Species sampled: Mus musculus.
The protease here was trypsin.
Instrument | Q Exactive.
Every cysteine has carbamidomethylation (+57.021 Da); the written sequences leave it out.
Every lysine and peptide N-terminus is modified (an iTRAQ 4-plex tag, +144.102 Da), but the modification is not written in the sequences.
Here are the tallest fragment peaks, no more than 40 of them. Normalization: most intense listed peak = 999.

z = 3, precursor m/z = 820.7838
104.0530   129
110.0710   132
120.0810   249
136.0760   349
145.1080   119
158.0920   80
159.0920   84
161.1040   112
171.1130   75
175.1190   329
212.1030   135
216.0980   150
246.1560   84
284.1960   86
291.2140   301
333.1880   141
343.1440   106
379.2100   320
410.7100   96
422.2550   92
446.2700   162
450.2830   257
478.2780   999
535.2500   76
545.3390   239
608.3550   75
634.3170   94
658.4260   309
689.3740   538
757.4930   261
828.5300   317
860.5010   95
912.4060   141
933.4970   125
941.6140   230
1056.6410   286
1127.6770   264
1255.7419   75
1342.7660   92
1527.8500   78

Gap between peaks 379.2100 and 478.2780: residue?
The gap amounts to 99.0680; the matching residue is valine (V) at residue mass 99.0684.

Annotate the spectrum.
imm M 104.0530; imm F 120.0810; cleaved tag 145.1080; y1-NH3 158.0920; internal-IG 171.1130; y1 175.1190; internal-PN 212.1030; internal-SQ 216.0980; y2 246.1560; internal-LAV 284.1960; y3 333.1880; internal-PNM 343.1440; b2 379.2100; y4 446.2700; a3 450.2830; b3 478.2780; y5 545.3390; y6 658.4260; b5 689.3740; y7 757.4930; y8 828.5300; b7 933.4970; y9 941.6140; y10 1056.6410; y11 1127.6770; y12 1255.7419; y13 1342.7660; y16 1527.8500

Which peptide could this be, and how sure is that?
SFVPNMIGGASQADLAVLVISAR (high)

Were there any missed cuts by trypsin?
There are none.

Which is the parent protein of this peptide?
Eukaryotic peptide chain release factor GTP-binding subunit ERF3B (Gspt2, Q149F3), residues 297 to 319; the same sequence is also encoded elsewhere (other genes: 1).